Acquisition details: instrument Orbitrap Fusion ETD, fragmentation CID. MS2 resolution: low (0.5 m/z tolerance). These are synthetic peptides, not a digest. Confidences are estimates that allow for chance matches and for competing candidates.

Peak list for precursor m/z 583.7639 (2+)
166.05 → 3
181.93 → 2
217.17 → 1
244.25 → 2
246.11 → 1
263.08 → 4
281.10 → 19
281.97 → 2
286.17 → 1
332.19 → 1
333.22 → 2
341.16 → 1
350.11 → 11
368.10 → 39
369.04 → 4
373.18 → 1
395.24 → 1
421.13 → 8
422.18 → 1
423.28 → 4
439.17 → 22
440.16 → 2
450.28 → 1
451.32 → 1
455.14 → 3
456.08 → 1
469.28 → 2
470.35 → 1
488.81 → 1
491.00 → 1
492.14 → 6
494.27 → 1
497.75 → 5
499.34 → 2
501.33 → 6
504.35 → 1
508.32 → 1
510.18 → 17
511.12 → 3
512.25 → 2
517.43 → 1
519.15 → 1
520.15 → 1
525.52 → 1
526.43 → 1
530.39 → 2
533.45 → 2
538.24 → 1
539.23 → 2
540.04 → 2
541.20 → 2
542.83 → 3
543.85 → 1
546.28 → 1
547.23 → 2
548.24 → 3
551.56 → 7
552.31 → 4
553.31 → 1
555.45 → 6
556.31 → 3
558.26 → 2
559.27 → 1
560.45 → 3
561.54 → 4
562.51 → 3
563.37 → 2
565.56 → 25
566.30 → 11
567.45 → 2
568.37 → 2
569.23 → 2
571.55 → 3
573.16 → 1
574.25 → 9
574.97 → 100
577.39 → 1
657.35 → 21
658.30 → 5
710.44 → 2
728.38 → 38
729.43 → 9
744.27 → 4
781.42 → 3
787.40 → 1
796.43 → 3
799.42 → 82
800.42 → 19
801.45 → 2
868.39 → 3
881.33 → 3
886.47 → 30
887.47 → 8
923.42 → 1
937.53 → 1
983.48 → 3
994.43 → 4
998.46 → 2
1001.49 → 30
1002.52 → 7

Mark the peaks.
y1 at 166.05 | y2-H2O at 263.08 | y2 at 281.10 | y3-H2O at 350.11 | y3 at 368.10 | y3+i at 369.04 | y4-H2O at 421.13 | y4-H2O+i at 422.18 | b4 at 423.28 | y4 at 439.17 | y4+i at 440.16 | y5-H2O at 492.14 | y9(2+) at 497.75 | y5 at 510.18 | y5+i at 511.12 | b5-H2O at 568.37 | precursor-H2O(2+) at 574.97 | b6 at 657.35 | b6+i at 658.30 | b7-H2O at 710.44 | b7 at 728.38 | b7+i at 729.43 | y7 at 744.27 | b8-H2O at 781.42 | b8 at 799.42 | b8+i at 800.42 | b9-H2O at 868.39 | y8 at 881.33 | b9 at 886.47 | b9+i at 887.47 | b10-H2O at 983.48 | y9 at 994.43 | b10 at 1001.49 | b10+i at 1002.52

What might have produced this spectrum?
TALHYAAASDM(ox)
Confidence in the match: 99%

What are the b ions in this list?
b4, b6, b7, b8, b9 and b10.

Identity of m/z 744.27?
What appears at m/z 744.27 is y7, namely the last 7 residues (YAAASDM), charge 1+.